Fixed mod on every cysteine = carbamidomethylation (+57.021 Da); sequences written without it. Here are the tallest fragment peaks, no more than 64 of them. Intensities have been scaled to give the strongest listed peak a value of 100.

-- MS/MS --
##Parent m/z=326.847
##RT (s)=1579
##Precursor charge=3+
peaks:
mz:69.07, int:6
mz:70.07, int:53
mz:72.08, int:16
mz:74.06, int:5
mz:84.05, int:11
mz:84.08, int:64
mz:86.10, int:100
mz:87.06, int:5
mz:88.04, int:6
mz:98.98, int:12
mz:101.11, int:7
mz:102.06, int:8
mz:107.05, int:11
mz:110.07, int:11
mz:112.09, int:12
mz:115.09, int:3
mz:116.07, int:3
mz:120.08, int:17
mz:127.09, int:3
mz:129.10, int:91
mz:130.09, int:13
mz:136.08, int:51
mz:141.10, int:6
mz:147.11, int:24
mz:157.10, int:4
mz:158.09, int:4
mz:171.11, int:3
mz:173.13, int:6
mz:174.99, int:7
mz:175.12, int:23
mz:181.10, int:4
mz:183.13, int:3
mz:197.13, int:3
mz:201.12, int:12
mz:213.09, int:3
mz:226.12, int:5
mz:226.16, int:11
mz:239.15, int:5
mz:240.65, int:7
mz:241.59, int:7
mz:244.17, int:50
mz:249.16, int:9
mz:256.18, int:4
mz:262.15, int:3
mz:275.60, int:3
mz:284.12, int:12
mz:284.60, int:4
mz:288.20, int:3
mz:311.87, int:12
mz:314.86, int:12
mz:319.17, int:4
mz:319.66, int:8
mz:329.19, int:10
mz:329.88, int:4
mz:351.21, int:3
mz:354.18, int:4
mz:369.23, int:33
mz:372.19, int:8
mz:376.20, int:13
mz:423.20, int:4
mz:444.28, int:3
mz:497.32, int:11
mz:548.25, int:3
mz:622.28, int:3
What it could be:
#1 KNEYSIPK (0.99)
Modified residues: none | Formula: C44H71N11O14 | Explained intensity: 59% | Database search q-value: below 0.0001 | Protein: Serine/threonine-protein kinase PLK1 (PLK1, P53350) | Protein positions: 265-272 | Taxon: Homo sapiens
Fragment annotation: 147.11 = y1 | 74.06 = y1++ | 244.17 = y2 | 444.28 = y4 | 372.19 = b3 | 622.28 = b5 | 129.10 = y1-H2O | 130.09 = y1-NH3 | 226.16 = y2-H2O | 226.12 = b2-NH3 | 354.18 = b3-H2O | 101.11 = a1 | 70.07 = imm. P | 84.05 = imm. E-H2O | 84.08 = imm. K-NH3 | 86.10 = imm. L/I | 87.06 = imm. N | 102.06 = imm. E | 136.08 = imm. Y

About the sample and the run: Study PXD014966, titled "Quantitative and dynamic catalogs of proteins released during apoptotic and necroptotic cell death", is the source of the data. Sample origin: Homo sapiens. Conditions of this sample: time: 7 h; method: label-free. The sample was digested using trypsin. Frag. method: HCD.